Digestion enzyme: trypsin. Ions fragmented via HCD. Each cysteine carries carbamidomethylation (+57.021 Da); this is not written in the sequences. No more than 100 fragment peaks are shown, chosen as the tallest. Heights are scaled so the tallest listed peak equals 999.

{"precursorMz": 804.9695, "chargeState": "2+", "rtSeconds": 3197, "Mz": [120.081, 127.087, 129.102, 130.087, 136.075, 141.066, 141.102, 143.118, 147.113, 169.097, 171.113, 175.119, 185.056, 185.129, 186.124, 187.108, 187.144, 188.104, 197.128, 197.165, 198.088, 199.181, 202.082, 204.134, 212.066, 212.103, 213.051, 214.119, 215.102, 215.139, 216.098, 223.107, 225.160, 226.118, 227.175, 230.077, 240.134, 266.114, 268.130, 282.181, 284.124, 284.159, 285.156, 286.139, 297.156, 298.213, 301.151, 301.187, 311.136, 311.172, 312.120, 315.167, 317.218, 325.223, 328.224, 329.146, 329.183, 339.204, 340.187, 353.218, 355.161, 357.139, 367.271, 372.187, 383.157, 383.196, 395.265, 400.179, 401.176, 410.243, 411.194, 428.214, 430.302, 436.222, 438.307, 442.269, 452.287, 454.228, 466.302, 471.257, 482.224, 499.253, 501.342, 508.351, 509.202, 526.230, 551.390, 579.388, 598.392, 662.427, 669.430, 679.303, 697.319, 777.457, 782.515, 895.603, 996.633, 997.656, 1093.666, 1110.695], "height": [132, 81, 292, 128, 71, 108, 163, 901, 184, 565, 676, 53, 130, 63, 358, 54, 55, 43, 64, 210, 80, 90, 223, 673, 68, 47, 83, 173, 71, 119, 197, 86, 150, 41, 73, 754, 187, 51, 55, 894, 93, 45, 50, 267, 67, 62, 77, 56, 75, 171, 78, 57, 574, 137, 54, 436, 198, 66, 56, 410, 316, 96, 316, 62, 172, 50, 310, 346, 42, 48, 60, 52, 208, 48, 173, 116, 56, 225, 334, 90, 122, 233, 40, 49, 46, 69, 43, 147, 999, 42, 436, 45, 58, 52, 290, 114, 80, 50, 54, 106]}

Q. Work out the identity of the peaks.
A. 147.113 -> y1 +K, 204.134 -> y2 +G, 317.218 -> y3 +I, 430.302 -> y4 +L, 501.342 -> y5 +A, 598.392 -> y6 +P, 669.430 -> y7 +A, 782.515 -> y8 +I, 895.603 -> y9 +I, 1110.695 -> y11 +NT, 171.113 -> b2 +AV, 286.139 -> b3 +D, 400.179 -> b4 +N, 499.253 -> b5 +V, 129.102 -> y1-H2O, 130.087 -> y1-NH3, 186.124 -> y2-H2O, 187.108 -> y2-NH3, 1093.666 -> y11-NH3, 268.130 -> b3-H2O, 383.157 -> b4-NH3, 482.224 -> b5-NH3, 697.319 -> b7-NH3, 143.118 -> a2, 372.187 -> a4, 471.257 -> a5, 240.134 -> internal-APA, 282.181 -> internal-IAP, 297.156 -> internal-VNT-H2O, 298.213 -> internal-IIA, 311.172 -> internal-NTI-H2O, 315.167 -> internal-VNT, 328.224 -> internal-TII, 329.146 -> internal-VDN, 329.183 -> internal-NTI, 353.218 -> internal-IAPA, 395.265 -> internal-IIAP, 428.214 -> internal-VDNV, 442.269 -> internal-NTII, 452.287 -> internal-PALIG

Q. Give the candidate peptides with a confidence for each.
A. AVDNVNTIIAPALIGK
Match probability: 99%
Runners-up: none

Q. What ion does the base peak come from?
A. The m/z 598.392 peak is y6, meaning the last 6 residues (PALIGK), charge 1+.

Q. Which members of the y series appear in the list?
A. y1, y2, y3, y4, y5, y6, y7, y8, y9 and y11.